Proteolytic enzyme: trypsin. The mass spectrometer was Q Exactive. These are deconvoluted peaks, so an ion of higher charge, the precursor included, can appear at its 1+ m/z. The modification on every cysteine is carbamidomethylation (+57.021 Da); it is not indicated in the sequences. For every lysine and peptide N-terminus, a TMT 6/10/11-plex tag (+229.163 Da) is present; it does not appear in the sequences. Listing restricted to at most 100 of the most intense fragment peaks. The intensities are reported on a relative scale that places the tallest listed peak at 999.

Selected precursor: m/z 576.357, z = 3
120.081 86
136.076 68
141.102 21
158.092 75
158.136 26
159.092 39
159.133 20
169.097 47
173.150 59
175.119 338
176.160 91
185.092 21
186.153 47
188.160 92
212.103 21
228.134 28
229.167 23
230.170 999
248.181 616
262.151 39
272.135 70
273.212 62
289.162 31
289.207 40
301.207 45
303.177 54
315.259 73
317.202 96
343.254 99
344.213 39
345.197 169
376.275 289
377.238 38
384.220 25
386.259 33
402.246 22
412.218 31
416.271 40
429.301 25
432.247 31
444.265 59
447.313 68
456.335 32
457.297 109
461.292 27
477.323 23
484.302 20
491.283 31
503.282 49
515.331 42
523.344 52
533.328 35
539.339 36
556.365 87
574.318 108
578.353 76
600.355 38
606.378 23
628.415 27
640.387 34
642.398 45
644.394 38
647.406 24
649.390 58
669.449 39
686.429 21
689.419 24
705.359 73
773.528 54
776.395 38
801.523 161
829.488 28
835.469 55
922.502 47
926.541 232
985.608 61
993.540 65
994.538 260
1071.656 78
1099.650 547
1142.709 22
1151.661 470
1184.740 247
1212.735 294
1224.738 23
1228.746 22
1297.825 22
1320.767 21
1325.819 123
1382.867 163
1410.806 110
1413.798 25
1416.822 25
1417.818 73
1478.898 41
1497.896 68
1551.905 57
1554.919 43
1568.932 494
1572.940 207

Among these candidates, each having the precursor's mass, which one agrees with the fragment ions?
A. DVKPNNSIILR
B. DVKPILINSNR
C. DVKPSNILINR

C, that is, DVKPSNILINR.

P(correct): 99%
Fragment ions: 230.170 tag ion | 1099.650 b6 | 175.119 y1 | 1212.735 b7 | 1184.740 a7 | 926.541 y8 | 345.197 b1 | 1382.867 y10 | 801.523 b3 | 1325.819 b8 | 317.202 a1 | 1071.656 a6 | 158.092 y1-NH3 | 272.135 y2-NH3 | 985.608 b5 | 444.265 b2 | 773.528 a3 | 642.398 y9²⁺ | 515.331 y4 | 416.271 a2 | 289.162 y2 | 412.218 internal PSNI | 829.488 y7 | 628.415 y5 | 402.246 y3 | 1297.825 a8 | 484.302 b5-H2O²⁺